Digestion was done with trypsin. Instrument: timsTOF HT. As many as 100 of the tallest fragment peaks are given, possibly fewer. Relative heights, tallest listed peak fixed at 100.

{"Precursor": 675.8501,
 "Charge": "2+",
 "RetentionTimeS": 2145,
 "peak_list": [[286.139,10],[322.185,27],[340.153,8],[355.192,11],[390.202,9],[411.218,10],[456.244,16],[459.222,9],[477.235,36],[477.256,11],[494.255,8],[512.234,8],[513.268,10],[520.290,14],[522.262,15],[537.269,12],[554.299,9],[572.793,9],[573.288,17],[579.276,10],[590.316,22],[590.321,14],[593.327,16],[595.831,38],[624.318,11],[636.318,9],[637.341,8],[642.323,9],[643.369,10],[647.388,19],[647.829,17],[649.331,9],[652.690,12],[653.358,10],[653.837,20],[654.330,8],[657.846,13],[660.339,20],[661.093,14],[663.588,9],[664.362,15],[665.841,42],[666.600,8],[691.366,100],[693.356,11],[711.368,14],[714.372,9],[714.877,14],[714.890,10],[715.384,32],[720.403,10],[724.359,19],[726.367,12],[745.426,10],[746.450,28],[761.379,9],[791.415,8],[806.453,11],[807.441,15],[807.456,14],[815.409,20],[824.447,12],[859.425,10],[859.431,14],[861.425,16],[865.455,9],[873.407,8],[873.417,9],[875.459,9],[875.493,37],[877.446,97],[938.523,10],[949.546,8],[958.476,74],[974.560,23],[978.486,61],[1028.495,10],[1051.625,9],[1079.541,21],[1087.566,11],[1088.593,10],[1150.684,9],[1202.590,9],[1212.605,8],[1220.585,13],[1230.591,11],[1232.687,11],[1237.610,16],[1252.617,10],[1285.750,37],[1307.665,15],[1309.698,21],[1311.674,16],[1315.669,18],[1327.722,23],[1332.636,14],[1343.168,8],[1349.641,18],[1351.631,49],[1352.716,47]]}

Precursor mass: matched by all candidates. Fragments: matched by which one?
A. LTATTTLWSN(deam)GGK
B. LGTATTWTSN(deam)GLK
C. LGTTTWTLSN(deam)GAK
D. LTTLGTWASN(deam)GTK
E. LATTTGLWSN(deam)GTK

Final answer: C, LGTTTWTLSN(deam)GAK. Matched b and y fragment ions: 1 for A, 2 for B, 10 for C, 1 for D and 1 for E.

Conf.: probable
Fragment annotation:
691.366 y7
877.446 y8
978.486 y9
477.235 y5
590.316 y6
1079.541 y10
660.339 b6
573.288 y6-NH3
1237.610 y12
456.244 b5-H2O
859.431 y8-H2O
1220.585 y12-NH3
642.323 b6-H2O
761.379 b7
459.222 y5-H2O
390.202 y4